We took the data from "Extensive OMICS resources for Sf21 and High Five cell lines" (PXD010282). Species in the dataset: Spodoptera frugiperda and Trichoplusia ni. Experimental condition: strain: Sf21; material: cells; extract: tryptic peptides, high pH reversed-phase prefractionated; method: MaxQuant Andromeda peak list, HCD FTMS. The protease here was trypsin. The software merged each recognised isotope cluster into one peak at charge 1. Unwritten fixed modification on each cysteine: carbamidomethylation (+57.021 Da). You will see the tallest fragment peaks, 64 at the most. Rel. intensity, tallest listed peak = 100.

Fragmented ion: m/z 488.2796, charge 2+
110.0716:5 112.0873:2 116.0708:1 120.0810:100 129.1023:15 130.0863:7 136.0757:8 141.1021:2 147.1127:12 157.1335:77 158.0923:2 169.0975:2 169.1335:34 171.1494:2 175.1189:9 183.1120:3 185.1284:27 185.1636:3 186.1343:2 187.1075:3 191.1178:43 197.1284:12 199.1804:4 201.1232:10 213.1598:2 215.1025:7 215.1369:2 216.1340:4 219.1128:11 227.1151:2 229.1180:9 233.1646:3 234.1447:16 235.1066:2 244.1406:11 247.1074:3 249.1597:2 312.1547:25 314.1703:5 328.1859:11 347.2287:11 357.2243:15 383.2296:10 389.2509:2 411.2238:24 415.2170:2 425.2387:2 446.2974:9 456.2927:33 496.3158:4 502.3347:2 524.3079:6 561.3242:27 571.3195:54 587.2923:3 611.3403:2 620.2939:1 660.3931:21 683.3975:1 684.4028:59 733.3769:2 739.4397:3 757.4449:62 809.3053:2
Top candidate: FAPVDVLSK [0.99]
Formula: C46H74N10O13; Monoisotopic mass: 974.5437 Da; Matched intensity: 49%; Backbone bonds with an ion: 7 of 8; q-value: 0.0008; Observed mass: 974.545 Da; Residues the ladder does not order: F1-A2
What each peak is: 120.0810 (imm(F)), 757.4449 (y7), 191.1178 (a2), 561.3242 (y5), 312.1547 (internal-PVD), 411.2238 (internal-PVDV), 660.3931 (y6), 234.1447 (y2), 129.1023 (y1-H2O), 147.1127 (y1), 219.1128 (b2), 328.1859 (internal-DVL), 347.2287 (y3), 446.2974 (y4), 130.0863 (y1-NH3), 524.3079 (internal-PVDVL), 314.1703 (internal-VDV), 216.1340 (y2-H2O), 739.4397 (y7-H2O), 611.3403 (internal-PVDVLS), 415.2170 (internal-DVLS), 215.1369 (y4-NH3^2+)